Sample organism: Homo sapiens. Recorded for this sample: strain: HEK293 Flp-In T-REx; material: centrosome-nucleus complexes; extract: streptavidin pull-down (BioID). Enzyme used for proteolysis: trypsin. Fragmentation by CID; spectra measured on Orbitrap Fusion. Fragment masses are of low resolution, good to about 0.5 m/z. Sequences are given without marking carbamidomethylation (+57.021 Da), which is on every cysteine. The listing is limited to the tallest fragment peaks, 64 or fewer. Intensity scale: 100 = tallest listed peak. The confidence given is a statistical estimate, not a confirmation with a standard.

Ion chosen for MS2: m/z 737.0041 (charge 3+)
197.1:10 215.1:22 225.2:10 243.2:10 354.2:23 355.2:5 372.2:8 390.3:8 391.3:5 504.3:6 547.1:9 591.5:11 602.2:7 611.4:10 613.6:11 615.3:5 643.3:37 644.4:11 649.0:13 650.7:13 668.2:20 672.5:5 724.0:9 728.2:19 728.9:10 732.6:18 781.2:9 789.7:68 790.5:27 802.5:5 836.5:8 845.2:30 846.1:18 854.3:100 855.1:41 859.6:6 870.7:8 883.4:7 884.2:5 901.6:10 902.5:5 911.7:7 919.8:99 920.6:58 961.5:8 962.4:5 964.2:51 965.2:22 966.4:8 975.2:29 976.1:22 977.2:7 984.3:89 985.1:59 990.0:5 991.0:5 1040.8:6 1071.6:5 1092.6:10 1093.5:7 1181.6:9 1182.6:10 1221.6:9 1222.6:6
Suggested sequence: ELEMENELEMSNQEIKDK, 0.99
Mods: none
Formula: C90H149N23O37S2
Calculated mass: 2207.9926 Da
Precursor mass error: -1.0 ppm
Backbone bonds with an ion: 8 of 17
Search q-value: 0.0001
Source protein: Centriole and centriolar satellite protein OFD1 (OFD1, O75665)
Position in protein: 933-950
Explained peaks:
197.1 10 unassigned
215.1 22 a2
225.2 10 b2-H2O
243.2 10 b2
354.2 23 b3-H2O
355.2 5 b3-H2O M+1
372.2 8 unassigned
390.3 8 y3
391.3 5 unassigned
504.3 6 unassigned
547.1 9 y9^2+
591.5 11 unassigned
602.2 7 unassigned
611.4 10 y10^2+
613.6 11 y15^3+
615.3 5 unassigned
643.3 37 unassigned
644.4 11 unassigned
649.0 13 unassigned
650.7 13 unassigned
668.2 20 y11^2+ or b11^2+
672.5 5 unassigned
724.0 9 unassigned
728.2 19 b6-H2O
728.9 10 unassigned
732.6 18 y12^2+
781.2 9 unassigned
789.7 68 y13^2+ or b13^2+
790.5 27 unassigned
802.5 5 unassigned
836.5 8 unassigned
845.2 30 unassigned
846.1 18 unassigned
854.3 100 y14^2+ or b14^2+
855.1 41 unassigned
859.6 6 unassigned
870.7 8 unassigned
883.4 7 unassigned
884.2 5 unassigned
901.6 10 b15-H2O^2+
902.5 5 unassigned
911.7 7 unassigned
919.8 99 y15^2+
920.6 58 unassigned
961.5 8 y8
962.4 5 y8 M+1
964.2 51 unassigned
965.2 22 unassigned
966.4 8 unassigned
975.2 29 unassigned
976.1 22 unassigned
977.2 7 unassigned
984.3 89 y16^2+
985.1 59 unassigned
990.0 5 unassigned
991.0 5 unassigned
1040.8 6 y17^2+
1071.6 5 unassigned
1092.6 10 y9
1093.5 7 y9 M+1
1181.6 9 unassigned
1182.6 10 unassigned
1221.6 9 y10
1222.6 6 y10 M+1